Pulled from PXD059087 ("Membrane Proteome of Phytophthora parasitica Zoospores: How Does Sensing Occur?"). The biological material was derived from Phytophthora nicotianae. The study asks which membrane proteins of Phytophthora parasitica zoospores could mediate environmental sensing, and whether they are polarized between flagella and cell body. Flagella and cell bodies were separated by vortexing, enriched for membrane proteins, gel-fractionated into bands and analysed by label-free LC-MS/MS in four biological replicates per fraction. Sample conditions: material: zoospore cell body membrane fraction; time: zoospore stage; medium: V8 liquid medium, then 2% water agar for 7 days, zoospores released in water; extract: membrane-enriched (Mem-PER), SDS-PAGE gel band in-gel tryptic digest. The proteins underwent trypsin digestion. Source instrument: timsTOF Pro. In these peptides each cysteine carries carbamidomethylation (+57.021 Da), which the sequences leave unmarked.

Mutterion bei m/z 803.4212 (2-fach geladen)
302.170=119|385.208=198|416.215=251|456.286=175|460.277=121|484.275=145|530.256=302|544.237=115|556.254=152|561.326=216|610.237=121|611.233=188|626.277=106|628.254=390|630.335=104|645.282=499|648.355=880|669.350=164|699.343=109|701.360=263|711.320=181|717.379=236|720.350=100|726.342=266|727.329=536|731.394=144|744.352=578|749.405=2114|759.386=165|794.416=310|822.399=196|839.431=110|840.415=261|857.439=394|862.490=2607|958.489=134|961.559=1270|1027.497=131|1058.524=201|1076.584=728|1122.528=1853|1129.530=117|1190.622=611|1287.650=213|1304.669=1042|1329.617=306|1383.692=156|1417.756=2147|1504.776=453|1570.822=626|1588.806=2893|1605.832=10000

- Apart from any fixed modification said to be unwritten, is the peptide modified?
  The answer is no.

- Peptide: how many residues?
  Residue count: 15.

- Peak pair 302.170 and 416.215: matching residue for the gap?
  The peaks are 114.045 apart, matching asparagine (N) with residue mass 114.043.

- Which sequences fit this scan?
  TSLNNDVLTSTEAIK 99%

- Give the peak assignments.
  1605.83 [precursor]; 862.49 [y8]; 1417.76 [y13]; 749.41 [y7]; 961.56 [y9]; 1304.67 [y12]; 648.36 [y6]; 1076.58 [y10]; 1190.62 [y11]; 744.35 [b7]; 727.33 [b7-NH3]; 645.28 [b6]; 1504.78 [y14]; 857.44 [b8]; 628.25 [b6-NH3]; 794.42 [precursor-H2O^2]; 1329.62 [b13-NH3]; 530.26 [b5]; 726.34 [b7-H2O]; 840.42 [b8-NH3]; 416.22 [b4]; 561.33 [y5]; 1287.65 [y12-NH3]; 731.39 [y7-H2O]; 958.49 [b9]; 1027.50 [b10-H2O]; 460.28 [y4]; 302.17 [b3]; 1129.53 [b11-NH3]; 839.43 [b8-H2O]

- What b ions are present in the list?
  b3, b4, b5, b6, b7, b8 and b9.

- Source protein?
  Uncharacterized protein (L917_07008, W2LCP9), residues 1461 to 1475 (shared; other genes: 4).